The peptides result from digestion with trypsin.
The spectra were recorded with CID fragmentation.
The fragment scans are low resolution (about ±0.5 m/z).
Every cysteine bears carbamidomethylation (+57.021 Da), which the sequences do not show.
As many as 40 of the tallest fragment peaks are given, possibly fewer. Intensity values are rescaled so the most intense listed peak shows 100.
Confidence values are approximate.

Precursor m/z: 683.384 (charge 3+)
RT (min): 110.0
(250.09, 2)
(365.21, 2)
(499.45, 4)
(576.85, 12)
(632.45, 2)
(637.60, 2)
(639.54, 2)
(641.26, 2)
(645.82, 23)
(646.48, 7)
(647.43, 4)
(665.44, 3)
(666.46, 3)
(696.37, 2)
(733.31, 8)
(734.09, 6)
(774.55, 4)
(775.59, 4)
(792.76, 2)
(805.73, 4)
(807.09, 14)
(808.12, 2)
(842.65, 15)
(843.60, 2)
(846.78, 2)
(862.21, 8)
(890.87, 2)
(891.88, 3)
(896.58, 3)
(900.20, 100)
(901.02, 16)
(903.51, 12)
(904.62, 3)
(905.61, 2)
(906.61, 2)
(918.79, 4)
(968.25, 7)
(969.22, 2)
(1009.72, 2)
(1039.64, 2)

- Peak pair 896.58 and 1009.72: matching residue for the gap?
  The spacing comes out at 113.14. That corresponds to leucine or isoleucine (L/I), residue mass 113.08.

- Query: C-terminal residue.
  Arginine, written R.

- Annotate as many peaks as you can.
  499.45  y4
646.48  y5 +F
774.55  y6 +Q
903.51  y7 +E
1039.64  y8 +K(+8.01)
576.85  y9^2 +L
807.09  y13^2
842.65  y14^2 +A
900.20  y15^2 +D
968.25  y16^2 +K(+8.01)
645.82  y16^3
696.37  b6
896.58  b8 +AE
1009.72  b9 +L
647.43  y5 iso1
904.62  y7 iso1

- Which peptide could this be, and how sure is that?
  IK(+8.01)DAFLAELK(+8.01)EQFSQVR(+10.01)
Posterior probability: 0.99

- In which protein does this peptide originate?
  Putative aldehyde dehydrogenase (SAV2122, Q99SD6), residues 291 to 307.